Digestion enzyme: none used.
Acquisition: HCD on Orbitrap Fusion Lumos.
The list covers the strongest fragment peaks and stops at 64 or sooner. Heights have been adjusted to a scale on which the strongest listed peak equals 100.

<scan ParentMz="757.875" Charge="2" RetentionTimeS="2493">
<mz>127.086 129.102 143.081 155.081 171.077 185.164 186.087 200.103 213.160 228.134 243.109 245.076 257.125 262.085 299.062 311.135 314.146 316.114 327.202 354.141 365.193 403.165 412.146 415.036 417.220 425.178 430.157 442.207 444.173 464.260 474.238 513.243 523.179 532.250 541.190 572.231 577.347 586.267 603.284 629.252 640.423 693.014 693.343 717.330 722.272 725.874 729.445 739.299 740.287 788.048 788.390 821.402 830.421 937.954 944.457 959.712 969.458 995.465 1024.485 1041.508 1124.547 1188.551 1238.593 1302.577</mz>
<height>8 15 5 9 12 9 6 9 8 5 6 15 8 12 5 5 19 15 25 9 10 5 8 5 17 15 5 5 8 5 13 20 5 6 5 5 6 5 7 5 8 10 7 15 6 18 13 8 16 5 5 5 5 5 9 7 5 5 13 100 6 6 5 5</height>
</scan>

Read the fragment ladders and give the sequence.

The neutral mass is 1513.735 Da for the 2+ precursor at m/z 757.875.

y series | from C-terminus | start H2O + H+ (19.018):
y ion 417.220: +398.202 = a stretch that the mass alone does not identify
y ion 532.250: +115.030 = D
y ion 603.284: +71.034 = A
y ion 717.330: +114.046 = N
y ion 830.421: +113.091 = L/I
y ion 944.457: +114.036 = N
y ion 1041.508: +97.051 = P
y ion 1188.551: +147.043 = M(+15.99)
y ion 1302.577: +114.026 = N
From the final y ion to the full peptide (MH+): 212.17 = tentatively L/I + V, order unknown

b ions read from the N-terminal end; the starting point is a proton (1.007):
b2 213.160: +212.153 = tentatively L/I + V, order unknown
b3 327.202: +114.042 = N
b4 474.238: +147.036 = M(+15.99)

Sequence with mass gaps: [212.153 Da]NM[+15.9949]PNLNAD[398.202 Da]. Read L as L or I.

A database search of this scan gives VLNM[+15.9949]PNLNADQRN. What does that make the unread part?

The gap of 212.153 is VL, calculated 212.152.
The gap of 398.202 is QRN, calculated 398.203.
Peptide mass: 1513.731 Da (calculated).

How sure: very high
Fragment annotation: 185.164 -> a2; 213.160 -> b2; 327.202 -> b3; 417.220 -> y3; 474.238 -> b4; 532.250 -> y4; 586.267 -> y5-NH3; 603.284 -> y5; 717.330 -> y6; 725.874 -> parent-CH4SO^2; 830.421 -> y7; 944.457 -> y8; 1024.485 -> y9-NH3; 1041.508 -> y9; 1124.547 -> y10-CH4SO; 1188.551 -> y10; 1238.593 -> y11-CH4SO; 1302.577 -> y11